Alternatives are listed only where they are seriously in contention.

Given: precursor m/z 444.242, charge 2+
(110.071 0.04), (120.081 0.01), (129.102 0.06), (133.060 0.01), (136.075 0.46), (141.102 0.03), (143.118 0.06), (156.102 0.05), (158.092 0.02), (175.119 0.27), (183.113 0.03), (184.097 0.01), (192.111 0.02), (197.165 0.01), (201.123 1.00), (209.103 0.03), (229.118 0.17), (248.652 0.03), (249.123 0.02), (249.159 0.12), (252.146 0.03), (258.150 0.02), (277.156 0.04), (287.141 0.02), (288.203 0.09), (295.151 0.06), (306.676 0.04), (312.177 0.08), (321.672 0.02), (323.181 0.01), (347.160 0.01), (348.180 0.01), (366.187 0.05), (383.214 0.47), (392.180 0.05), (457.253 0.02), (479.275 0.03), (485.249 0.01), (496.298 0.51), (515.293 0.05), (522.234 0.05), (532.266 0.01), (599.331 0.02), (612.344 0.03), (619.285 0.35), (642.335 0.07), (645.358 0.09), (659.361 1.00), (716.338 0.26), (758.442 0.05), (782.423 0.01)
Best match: DIYLAHR (0.98)
Mods: none
Elemental formula: C40H62N12O11
Calculated monoisotopic mass: 886.4661 Da
Bonds covered: 5 of 6
Fragment annotation: y5 659.361; a2 201.123; y4 496.298; y3 383.214; imm(Y) 136.075; y1 175.119; b2 229.118; int. IY-28 249.159; y2 312.177; y5-17 642.335; y2-17 295.151; y3-17 366.187; b3 392.180; imm(H) 110.071; int. IY 277.156; y4-17 479.275; int. AH 209.103; y4^2+ 248.652; y1-17 158.092; y5-17^2+ 321.672; int. YLAH 485.249; b6-18^2+ 348.180

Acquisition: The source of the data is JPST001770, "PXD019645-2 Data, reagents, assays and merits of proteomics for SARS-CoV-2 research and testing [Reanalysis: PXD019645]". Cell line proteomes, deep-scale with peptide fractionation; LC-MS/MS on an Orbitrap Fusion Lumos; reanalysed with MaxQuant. Digested with trypsin. Acquisition instrument: Orbitrap Fusion Lumos.